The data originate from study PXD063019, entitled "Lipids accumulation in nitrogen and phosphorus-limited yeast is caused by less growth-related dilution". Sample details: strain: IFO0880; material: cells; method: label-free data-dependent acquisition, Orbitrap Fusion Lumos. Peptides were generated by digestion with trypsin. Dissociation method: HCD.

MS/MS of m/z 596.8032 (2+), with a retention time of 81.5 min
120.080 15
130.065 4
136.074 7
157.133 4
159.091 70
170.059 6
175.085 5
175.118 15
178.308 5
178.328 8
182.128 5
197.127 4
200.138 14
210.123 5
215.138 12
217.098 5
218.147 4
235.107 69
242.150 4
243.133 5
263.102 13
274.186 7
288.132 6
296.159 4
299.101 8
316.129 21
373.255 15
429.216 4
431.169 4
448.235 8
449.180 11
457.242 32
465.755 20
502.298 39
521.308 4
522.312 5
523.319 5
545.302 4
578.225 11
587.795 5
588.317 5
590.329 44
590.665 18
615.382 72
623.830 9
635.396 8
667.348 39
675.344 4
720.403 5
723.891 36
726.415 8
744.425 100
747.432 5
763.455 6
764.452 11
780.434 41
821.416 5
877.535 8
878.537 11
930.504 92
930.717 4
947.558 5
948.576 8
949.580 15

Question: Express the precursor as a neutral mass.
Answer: It is 1191.592 Da, since (m/z − 1.00728) × 2 gives that value.

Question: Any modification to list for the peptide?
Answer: No reportable modification.

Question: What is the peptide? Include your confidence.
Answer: DFWELEVVR
Est. probability: 99%

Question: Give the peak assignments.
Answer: {"175.12": "y1", "274.19": "y2", "373.26": "y3", "502.30": "y4", "615.38": "y5", "744.43": "y6", "930.50": "y7", "465.76": "y7^2", "263.10": "b2", "449.18": "b3", "578.23": "b4", "726.42": "y6-H2O", "457.24": "y7-NH3^2", "431.17": "b3-H2O", "235.11": "a2", "587.80": "precursor-H2O^2", "215.14": "int(EL-CO)", "243.13": "int(EL)", "288.13": "int(WE-CO)", "316.13": "int(WE)", "429.22": "int(WEL)", "120.08": "Imm-F", "159.09": "Imm-W"}

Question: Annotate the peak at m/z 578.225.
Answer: The peak at m/z 578.225 is b4: the first 4 residues (DFWE), charge 1+.

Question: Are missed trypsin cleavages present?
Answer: None present.

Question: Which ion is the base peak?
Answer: The peak at m/z 744.425 is the ion y6, which here means the last 6 residues (ELEVVR), charge 1+.